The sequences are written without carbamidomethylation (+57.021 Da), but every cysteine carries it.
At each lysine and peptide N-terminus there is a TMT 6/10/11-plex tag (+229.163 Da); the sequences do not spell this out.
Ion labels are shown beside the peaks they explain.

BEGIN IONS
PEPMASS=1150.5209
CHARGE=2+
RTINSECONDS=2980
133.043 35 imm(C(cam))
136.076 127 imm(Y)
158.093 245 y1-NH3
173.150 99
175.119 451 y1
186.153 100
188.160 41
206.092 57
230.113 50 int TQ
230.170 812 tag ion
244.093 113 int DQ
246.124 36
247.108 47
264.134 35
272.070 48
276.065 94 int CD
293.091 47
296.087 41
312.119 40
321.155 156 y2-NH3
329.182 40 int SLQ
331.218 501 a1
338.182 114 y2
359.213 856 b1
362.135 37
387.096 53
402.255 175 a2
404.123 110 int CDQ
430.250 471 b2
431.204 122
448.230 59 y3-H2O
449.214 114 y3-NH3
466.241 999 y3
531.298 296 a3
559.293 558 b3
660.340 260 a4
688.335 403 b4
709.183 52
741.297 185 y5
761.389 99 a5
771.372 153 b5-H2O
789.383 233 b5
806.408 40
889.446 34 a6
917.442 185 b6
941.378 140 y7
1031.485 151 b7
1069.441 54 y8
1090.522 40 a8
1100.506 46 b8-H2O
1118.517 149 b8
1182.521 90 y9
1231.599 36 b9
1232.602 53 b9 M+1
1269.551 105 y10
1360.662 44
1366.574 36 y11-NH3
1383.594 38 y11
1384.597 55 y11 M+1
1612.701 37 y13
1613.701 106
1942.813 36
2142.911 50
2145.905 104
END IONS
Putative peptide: EAEETQNSLQAECDQYR
Confidence: 0.99
Other candidates: none
Calculated mass: 2299.0226 Da
Backbone bonds with an ion: 14 of 16
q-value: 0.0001
Protein match: Ribosome-binding protein 1 (Rrbp1, Q99PL5)
Position in protein: 1315-1331

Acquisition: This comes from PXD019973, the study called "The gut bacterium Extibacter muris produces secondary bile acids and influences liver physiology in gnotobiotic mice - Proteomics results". Taxonomy: Mus musculus. Sample conditions: material: liver. Protease used: trypsin. MS used: Q Exactive HF.